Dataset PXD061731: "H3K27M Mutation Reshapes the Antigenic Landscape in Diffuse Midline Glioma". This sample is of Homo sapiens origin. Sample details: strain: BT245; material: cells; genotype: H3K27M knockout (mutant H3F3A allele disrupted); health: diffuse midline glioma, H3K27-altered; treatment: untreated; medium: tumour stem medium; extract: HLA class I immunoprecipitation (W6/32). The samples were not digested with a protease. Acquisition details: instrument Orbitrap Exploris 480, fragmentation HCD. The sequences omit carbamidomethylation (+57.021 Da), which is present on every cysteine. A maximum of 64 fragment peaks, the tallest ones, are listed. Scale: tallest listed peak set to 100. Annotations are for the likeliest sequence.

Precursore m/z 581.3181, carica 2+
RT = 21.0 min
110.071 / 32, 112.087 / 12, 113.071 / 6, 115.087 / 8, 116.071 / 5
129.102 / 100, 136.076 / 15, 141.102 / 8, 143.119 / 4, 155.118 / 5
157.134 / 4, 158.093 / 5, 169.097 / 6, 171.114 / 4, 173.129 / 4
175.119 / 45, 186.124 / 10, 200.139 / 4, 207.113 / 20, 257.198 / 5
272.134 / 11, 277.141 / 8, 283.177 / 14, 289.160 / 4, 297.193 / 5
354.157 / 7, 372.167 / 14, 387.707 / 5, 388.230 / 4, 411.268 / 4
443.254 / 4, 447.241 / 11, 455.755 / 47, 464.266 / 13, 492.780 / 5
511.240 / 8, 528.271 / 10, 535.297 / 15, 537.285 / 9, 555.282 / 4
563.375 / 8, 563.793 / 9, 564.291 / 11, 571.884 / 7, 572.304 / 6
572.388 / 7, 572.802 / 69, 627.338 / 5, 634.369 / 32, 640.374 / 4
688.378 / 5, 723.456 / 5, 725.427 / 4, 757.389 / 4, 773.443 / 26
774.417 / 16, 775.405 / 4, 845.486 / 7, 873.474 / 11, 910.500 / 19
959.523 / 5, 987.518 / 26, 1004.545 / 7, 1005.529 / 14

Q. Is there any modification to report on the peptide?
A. None.

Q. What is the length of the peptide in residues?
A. Peptide length = 9 residues.

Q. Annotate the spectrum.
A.
m/z 175.12: y(1) +R
m/z 289.16: y(2) +N
m/z 388.23: y(3) +V
m/z 535.30: y(4) +F
m/z 634.37: y(5) +V
m/z 464.27: y(7)++ +HR
m/z 372.17: b(3) +AYH
m/z 528.27: b(4) +R
m/z 627.34: b(5) +V
m/z 387.71: b(6)++ +F
m/z 873.47: b(7) +V
m/z 987.52: b(8) +N
m/z 158.09: y(1)-NH3
m/z 272.13: y(2)-NH3
m/z 773.44: y(6)-NH3
m/z 910.50: y(7)-NH3
m/z 455.76: y(7)-NH3++
m/z 537.29: y(8)-NH3++
m/z 354.16: b(3)-H2O
m/z 511.24: b(4)-NH3
m/z 207.11: a(2)
m/z 959.52: a(8)
m/z 572.80: prec-NH3++
m/z 110.07: immonium H
m/z 112.09: immonium R-NH3
m/z 136.08: immonium Y

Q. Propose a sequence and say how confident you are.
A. AYHRVFVNR
Est. probability: 0.99

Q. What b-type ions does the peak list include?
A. b3, b4, b5, b6, b7 and b8.

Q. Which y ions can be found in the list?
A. y1, y2, y3, y4, y5 and y7.

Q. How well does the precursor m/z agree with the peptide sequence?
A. The calculated m/z is 581.3174, so the error is +1.1 ppm.

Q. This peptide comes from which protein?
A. Cytosolic purine 5'-nucleotidase (NT5C2, P49902), residues 31 to 39.